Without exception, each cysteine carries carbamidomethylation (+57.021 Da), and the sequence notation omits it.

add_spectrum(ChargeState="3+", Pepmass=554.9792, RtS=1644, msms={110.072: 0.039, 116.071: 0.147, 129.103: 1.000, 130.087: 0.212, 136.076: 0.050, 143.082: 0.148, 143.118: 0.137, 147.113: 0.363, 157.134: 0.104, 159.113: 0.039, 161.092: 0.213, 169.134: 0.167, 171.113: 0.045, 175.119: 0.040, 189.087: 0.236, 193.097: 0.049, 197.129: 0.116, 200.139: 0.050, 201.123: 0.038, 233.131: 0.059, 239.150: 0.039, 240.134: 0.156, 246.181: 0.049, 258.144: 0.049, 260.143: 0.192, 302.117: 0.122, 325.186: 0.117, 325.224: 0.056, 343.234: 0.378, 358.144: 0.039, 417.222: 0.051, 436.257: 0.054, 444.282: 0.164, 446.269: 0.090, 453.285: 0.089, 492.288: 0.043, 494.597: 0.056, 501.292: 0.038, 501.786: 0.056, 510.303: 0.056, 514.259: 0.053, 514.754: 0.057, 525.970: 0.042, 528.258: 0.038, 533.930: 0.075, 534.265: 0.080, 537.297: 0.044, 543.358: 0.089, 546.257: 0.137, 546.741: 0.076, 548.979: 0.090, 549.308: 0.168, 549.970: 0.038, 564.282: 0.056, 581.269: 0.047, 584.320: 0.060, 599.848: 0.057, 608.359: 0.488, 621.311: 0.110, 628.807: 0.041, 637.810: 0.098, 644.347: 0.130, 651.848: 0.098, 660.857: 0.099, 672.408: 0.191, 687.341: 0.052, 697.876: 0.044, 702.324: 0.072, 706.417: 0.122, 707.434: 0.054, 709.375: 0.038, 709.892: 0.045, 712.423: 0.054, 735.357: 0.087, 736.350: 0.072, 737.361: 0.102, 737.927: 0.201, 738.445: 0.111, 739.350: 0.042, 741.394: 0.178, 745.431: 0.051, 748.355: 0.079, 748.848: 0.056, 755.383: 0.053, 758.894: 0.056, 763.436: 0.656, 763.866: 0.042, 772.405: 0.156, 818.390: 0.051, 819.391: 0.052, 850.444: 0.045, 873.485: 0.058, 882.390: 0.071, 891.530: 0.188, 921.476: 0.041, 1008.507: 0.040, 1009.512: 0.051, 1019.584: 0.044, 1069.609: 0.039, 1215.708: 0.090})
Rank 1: SVDWRKKGYVTPVK
Confidence: 98%
Close rivals: none
PTMs: none
Molecular formula: C77H123N21O20
Calculated mass: 1661.9253 Da
Backbone bonds with an ion: 8 of 13
Source protein: Cathepsin L2 (CTSV, O60911)
Protein positions: 117-130
Organism: Homo sapiens
Order taken from the database: V2-K6, Y9-V10
Marked peaks:
mz,ion
147.113,y1
246.181,y2
343.234,y3
444.282,y4
706.417,y6
763.436,y7
891.530,y8
446.269,y8^2+
525.970,y13^3+
772.405,b6
660.857,b11^2+
129.103,y1-18
130.087,y1-17
325.224,y3-18
745.431,y7-18
672.408,y11-18^2+
755.383,b6-17
651.848,b11-18^2+
159.113,a2
548.979,precursor-18^3+
549.308,precursor-17^3+
136.076,imm Y

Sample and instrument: The biological material was derived from Homo sapiens. Proteins were cut into peptides with trypsin. Spectra were acquired by HCD fragmentation.